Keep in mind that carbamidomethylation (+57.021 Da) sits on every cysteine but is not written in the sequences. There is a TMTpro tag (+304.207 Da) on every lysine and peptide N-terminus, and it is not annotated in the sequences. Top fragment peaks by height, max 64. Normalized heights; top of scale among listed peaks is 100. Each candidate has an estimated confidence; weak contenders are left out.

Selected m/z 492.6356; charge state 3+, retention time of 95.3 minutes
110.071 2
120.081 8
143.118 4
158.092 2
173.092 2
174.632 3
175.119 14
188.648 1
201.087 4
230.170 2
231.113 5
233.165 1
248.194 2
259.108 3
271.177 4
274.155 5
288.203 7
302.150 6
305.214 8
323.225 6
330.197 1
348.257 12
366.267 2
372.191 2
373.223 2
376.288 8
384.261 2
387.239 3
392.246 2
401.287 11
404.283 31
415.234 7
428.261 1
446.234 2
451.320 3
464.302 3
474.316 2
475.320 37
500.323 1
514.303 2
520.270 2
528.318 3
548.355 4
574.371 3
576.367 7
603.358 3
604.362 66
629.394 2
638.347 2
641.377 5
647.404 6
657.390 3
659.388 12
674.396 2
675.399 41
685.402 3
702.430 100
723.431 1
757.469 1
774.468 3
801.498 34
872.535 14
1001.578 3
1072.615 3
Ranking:
1. VAEAVAT[Dehydrated]FLIR 0.90
PTMs: dehydration on T7
Calculated mass: 1474.8832 Da
Error: +1.2 ppm
Share of listed intensity explained: 82%
Bond coverage: 9 of 10
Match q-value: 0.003
From protein: Protein phosphatase methylesterase 1 (Ppme1, Q4FZT2)
Residues: 359-369
Order not shown by the fragments: A6-T7
Ions assigned:
ion	m/z
y1	175.12
y2	288.20
y3	401.29
y4	548.36
y6	702.43
y7	801.50
y8	872.54
y9	1001.58
y10	1072.62
b1	404.28
b2	475.32
b3	604.36
b4	675.40
b5	774.47
y1-NH3	158.09
y2-NH3	271.18
y3-NH3	384.26
y6-NH3	685.40
y7-H2O(2+)	392.25
y8-NH3(2+)	428.26
b4-H2O	657.39
a1	376.29
a3	576.37
a4	647.40
int(AE-CO)	173.09
int(AE)	201.09
int(T[Dehydrated]F)	231.11
int(AT[Dehydrated]F)	302.15
int(AT[Dehydrated]FL)	415.23
Imm-F	120.08
cleaved tag	305.21

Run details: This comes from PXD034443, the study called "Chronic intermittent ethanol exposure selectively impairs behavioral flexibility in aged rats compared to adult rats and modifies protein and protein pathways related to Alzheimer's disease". The sample is from Rattus norvegicus. Conditions of this sample: material: hippocampus; time: aged (70 weeks old at start); tmt mix: ethanol gavage and water gavage rats; fraction: 22. The sample was digested using trypsin. The mass spectrometer used for acquisition was Q Exactive HF.